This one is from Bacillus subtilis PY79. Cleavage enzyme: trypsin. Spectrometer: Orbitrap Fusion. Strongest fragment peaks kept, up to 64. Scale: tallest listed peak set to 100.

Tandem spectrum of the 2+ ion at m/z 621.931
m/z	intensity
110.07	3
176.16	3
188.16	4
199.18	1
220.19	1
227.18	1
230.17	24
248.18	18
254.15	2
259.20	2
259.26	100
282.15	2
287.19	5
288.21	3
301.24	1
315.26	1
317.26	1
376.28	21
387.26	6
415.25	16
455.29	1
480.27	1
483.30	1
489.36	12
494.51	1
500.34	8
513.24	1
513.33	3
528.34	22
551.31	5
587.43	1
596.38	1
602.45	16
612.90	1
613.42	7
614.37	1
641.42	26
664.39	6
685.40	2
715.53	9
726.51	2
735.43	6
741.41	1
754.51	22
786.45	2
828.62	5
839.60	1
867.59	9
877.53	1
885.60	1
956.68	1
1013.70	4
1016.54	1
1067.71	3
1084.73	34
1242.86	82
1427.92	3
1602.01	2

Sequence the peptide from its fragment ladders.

In neutral form, the 2+ precursor at m/z 621.931 has a mass of 1241.847 Da.

y series, C-terminal residue first, counted from water plus a proton (19.018):
y1 376.28: +357.26 = K(+229.16)
y2 489.36: +113.08 = L/I
y3 602.45: +113.09 = L/I
y4 715.53: +113.08 = L/I
y5 828.62: +113.09 = L/I
y6 956.68: +128.06 = Q
MH+ minus the last y ion: 286.17 = G with the terminal +229.16

b-ion ladder, read starting at the N-terminus, from a single proton (1.007):
b1 287.19: +286.18 = G with the terminal +229.16
b2 415.25: +128.06 = Q
b3 528.34: +113.09 = L/I
b4 641.42: +113.08 = L/I
b5 754.51: +113.09 = L/I
b6 867.59: +113.08 = L/I
Last b ion to whole peptide (MH+, less water): 357.25 = K(+229.16)

So the match is [TMT6plex]-GQLILIK[TMT6plex], and its mass works out to 1241.848 Da. The ladders do not distinguish L from I.

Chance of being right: 99%
Annotated peaks: 230.17 -> cleaved tag; 259.20 -> a1; 287.19 -> b1; 376.28 -> y1; 387.26 -> a2; 415.25 -> b2; 489.36 -> y2; 500.34 -> a3; 528.34 -> b3; 602.45 -> y3; 613.42 -> prec-NH3^2+; 641.42 -> b4; 715.53 -> y4; 726.51 -> a5; 754.51 -> b5; 828.62 -> y5; 839.60 -> a6; 867.59 -> b6; 956.68 -> y6; 1242.86 -> prec